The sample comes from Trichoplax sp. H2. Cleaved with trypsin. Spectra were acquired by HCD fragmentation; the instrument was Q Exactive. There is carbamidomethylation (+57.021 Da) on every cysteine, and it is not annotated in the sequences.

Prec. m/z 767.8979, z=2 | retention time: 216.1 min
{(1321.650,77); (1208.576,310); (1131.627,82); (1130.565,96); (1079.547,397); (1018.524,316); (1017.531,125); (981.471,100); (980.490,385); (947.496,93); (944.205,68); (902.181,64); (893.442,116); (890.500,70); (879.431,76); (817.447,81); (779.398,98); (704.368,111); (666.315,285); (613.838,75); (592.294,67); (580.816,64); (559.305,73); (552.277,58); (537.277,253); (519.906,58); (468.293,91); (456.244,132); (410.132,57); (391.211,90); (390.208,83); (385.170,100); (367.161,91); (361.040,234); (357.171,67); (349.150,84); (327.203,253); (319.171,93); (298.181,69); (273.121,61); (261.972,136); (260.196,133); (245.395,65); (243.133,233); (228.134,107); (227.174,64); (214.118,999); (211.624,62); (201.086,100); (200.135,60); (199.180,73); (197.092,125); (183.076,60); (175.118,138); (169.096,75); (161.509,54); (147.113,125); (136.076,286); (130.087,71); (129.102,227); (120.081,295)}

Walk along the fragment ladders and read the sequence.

The precursor appears at m/z 767.8979 with charge 2+; its neutral mass is 1533.781 Da.

The y series goes from the C-terminus, and its starting value is water plus a proton (19.018):
y1 175.118: +156.100 = R
y? 537.277: +362.159 = an unresolved gap
y? 666.315: +129.038 = E
y? 779.398: +113.083 = L/I
y? 893.442: +114.044 = N
y? 980.490: +87.048 = S
y? 1079.547: +99.057 = V
y? 1208.576: +129.029 = E
y? 1321.650: +113.074 = L/I
Step from the final y ion to the whole peptide (MH+): 213.14 = maybe G + R; order not shown

b series, read from the N-terminus, starting from a proton (1.007):
b2 214.118: +213.111 = maybe G + R, or N + V; order not shown
b3 327.203: +113.085 = L/I
b4 456.244: +129.041 = E

From these steps alone: <213.111>LEVSNLE<362.159>R. Read L as L or I.

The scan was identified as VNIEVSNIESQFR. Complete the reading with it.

213.111 = VN (calculated 213.111)
362.159 = SQF (calculated 362.159)
Whole peptide: calculated 1533.779 Da, measured 1533.781.

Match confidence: 0.99
Ion assignments:
imm. F 120.08
y1 175.12
b2-17 197.09
b2 214.12
NI internal 228.13
IE internal 243.13
b3 327.20
y6(2+) 390.21
b4 456.24
y4 537.28
y5 666.32
y6 779.40
y7 893.44
y8 980.49
b9-17 981.47
y9 1079.55
y10 1208.58
y11 1321.65
Probably co-isolated: EATTLAEISNLAGRS, 2+, precursor 766.90. Ions: b2 201.09, y3 319.17, y7 704.37, y8 817.45, y10 1017.53